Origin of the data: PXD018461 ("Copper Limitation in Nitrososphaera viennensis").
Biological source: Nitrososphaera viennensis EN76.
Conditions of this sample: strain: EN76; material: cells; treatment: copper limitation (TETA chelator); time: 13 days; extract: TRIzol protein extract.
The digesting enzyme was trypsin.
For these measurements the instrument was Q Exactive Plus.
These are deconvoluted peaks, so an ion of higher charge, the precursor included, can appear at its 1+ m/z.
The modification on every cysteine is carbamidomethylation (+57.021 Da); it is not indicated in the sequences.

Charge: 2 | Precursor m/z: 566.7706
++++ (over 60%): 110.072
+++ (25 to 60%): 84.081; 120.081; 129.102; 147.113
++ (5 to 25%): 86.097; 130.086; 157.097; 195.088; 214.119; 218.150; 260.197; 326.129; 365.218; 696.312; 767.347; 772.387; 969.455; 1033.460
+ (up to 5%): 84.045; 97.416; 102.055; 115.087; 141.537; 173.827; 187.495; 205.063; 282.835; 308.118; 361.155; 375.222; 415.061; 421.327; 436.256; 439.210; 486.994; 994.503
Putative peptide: VGGM(+15.99)SFYDIK
Confidence in the match: very strong
Modified residues: oxidation on M4; Mass error: -0.4 ppm; Matched intensity: 52%; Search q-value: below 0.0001; Residues whose order the peaks leave open: S5-Y7
Ion assignments: [(84.081, "immonium K-NH3"), (86.097, "immonium L/I"), (120.081, "immonium F"), (129.102, "a2"), (130.086, "y1-NH3"), (147.113, "y1"), (157.097, "b2"), (205.063, "internal-GM(+15.99)"), (214.119, "b3"), (260.197, "y2"), (361.155, "b4"), (375.222, "y3"), (772.387, "y6"), (1033.460, "y9")]